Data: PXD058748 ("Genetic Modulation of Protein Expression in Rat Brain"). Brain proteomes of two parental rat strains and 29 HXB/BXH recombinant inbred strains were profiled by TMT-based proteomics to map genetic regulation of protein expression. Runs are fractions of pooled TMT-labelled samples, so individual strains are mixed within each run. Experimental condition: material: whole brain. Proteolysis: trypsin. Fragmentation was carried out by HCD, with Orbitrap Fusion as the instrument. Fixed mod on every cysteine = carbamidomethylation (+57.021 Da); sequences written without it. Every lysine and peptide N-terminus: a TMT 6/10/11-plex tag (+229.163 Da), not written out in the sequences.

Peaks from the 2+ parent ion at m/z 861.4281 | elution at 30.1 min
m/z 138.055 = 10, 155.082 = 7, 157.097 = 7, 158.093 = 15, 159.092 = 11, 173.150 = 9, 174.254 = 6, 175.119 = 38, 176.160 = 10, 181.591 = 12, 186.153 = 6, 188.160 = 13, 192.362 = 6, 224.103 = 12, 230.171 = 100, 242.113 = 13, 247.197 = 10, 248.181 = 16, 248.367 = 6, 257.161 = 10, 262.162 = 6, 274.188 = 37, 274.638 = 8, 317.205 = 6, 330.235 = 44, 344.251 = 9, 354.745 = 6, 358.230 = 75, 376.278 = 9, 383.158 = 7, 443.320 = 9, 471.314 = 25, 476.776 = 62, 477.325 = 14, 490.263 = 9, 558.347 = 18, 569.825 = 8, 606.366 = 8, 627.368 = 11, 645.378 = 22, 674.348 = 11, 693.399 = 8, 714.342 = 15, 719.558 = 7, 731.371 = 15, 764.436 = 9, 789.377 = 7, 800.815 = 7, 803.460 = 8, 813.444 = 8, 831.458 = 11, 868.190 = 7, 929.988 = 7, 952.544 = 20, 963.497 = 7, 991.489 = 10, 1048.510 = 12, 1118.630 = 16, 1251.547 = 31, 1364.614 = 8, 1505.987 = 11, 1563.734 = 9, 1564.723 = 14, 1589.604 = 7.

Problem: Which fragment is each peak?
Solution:
175.119	y1
274.188	y2
490.263	y4
674.348	y6
731.371	y7
1251.547	y11
358.230	b1
471.314	b2
558.347	b3
645.378	b4
831.458	b5
991.489	b6
1048.510	b7
158.093	y1-NH3
257.161	y2-NH3
714.342	y7-NH3
627.368	b4-H2O
813.444	b5-H2O
330.235	a1
443.320	a2
803.460	a5
963.497	a6
155.082	internal-GP
224.103	internal-GPS-H2O
242.113	internal-GPS
159.092	immonium W
230.171	intact tag

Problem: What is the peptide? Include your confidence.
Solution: QLSSWCGPSSEVR (very high)